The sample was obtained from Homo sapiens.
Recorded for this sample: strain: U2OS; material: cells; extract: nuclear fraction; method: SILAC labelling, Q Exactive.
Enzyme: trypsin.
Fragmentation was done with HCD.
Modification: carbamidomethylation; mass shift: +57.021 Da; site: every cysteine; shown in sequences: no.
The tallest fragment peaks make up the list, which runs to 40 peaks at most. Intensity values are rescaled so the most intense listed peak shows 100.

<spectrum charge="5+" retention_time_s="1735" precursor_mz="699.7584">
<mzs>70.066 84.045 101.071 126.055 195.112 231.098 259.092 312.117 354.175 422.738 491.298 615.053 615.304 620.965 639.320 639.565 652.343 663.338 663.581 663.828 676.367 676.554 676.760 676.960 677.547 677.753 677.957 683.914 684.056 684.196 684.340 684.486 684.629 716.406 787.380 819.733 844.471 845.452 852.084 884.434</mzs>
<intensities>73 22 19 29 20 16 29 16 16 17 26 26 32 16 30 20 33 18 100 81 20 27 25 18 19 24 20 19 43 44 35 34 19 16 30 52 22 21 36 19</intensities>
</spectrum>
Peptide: KPPPAPQQPPPPPAPHPQQHPQQHPQN(deam)QAHGK, 10%; else KPPPAPQQPPPPPAPHPQQHPQQ(deam)HPQNQAHGK, 10%; else KPPPAPQQPPPPPAPHPQQ(deam)HPQQHPQNQAHGK, 5%; else KPPPAPQQPPPPPAPHPQQHPQ(deam)QHPQNQAHGK, 5%; else another sequence or form, 70%
The doubt is over which residue is modified.
Neutral mass: 3493.756 Da
Fragment matches under the best match:
y16(3+): 620.965
y21(3+): 787.380
y22(3+): 819.733
y23(3+): 852.084
y24(3+): 884.434
b5: 491.298
b7: 716.406
b8: 844.471
b8(2+): 422.738
int PQQ: 354.175
P immonium: 70.066
Q-17 immonium: 84.045
Q immonium: 101.071